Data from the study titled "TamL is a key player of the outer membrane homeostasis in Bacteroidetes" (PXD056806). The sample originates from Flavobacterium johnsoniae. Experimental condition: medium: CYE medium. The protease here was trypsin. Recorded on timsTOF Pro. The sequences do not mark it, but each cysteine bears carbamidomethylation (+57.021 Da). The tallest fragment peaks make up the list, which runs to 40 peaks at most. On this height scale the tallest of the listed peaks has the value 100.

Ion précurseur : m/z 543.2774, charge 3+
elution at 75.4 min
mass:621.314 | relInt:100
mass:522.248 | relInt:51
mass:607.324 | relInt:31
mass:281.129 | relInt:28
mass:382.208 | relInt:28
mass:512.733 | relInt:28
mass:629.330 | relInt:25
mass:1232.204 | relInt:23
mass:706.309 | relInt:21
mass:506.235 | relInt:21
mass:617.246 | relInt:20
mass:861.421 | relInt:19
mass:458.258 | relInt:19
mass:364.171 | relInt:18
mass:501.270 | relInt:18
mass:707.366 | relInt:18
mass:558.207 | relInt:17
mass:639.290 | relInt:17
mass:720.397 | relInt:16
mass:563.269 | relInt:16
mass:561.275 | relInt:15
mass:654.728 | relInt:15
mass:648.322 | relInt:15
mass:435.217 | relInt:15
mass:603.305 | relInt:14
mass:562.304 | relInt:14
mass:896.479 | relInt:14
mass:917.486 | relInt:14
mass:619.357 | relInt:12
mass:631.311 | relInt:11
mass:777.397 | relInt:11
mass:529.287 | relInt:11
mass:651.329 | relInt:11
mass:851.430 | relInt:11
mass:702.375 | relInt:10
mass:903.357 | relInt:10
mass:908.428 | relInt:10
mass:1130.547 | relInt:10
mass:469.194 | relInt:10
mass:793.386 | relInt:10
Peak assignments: 382.208 [b4-H2O]; 435.217 [y4]; 522.248 [y5]; 603.305 [y6-H2O]; 621.314 [y6]; 702.375 [y7-H2O]; 720.397 [y7]; 777.397 [b7]; 851.430 [y8]; 908.428 [b8]
Sequence: ALSQFMVMVVSSNSK - 0.90
Modified residues: none; Calculated monoisotopic mass: 1626.8109 Da; Order not fixed by the main ion series: A1-V7, S12-K15